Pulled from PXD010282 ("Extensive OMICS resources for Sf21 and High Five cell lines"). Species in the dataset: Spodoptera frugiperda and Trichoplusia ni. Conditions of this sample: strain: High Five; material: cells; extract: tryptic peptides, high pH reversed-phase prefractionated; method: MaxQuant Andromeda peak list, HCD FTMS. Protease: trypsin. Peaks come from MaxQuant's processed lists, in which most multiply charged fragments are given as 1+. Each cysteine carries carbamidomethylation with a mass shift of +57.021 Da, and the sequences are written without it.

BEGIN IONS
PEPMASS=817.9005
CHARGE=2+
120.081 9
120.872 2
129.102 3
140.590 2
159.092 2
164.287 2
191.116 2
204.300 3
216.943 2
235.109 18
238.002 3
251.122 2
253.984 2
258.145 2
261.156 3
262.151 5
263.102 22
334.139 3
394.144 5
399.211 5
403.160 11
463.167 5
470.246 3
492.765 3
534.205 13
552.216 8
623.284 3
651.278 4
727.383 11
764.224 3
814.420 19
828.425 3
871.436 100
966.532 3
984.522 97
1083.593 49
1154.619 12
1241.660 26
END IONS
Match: DFMSAVLGSGSLAHSR (99%)
Formula: C69H111N21O23S; Bonds covered: 11 of 15; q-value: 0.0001; Order taken from the database: D1-F2, G10-L12, S15-R16
What each peak is:
| m/z | ion |
|---|---|
| 871.436 | y9+ |
| 984.522 | y10+ |
| 1083.593 | y11+ |
| 1241.660 | y13+ |
| 263.102 | b2+ |
| 814.420 | y8+ |
| 235.109 | a2+ |
| 534.205 | b5-H2O+ |
| 1154.619 | y12+ |
| 727.383 | y7+ |
| 120.081 | immonium F |
| 552.216 | b5+ |
| 399.211 | y3+ |
| 463.167 | b4-H2O+ |
| 394.144 | b3+ |
| 262.151 | y2+ |
| 651.278 | b6+ |
| 623.284 | a6+ |
| 470.246 | y4+ |
| 492.765 | y10++ |
| 258.145 | int. SAV |